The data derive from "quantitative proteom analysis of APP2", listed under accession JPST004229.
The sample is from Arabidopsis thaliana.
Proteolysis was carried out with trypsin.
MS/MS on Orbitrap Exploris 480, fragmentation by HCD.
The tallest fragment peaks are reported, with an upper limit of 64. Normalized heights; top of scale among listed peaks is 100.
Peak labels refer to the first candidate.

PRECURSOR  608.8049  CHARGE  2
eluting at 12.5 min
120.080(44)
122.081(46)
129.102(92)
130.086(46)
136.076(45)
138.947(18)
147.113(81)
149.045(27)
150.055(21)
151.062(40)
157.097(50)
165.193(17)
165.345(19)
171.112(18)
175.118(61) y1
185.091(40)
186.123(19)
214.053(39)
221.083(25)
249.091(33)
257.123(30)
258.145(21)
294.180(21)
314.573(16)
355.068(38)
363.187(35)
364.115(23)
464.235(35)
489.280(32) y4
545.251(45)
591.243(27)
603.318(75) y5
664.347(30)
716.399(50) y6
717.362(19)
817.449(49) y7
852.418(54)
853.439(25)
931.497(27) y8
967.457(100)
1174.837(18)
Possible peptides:
1. GNNNTINQSVR: 99%
Mods: none
Chemical formula: C47H81N19O19
Observed mass: 1215.595 Da
Likely also present: TM[Oxidation]DSTSLTSEK (2+, m/z 608.27): y1 147.11, b2 249.09, y3 363.19, b3 364.12, y4 464.24, y6 664.35, y9 967.46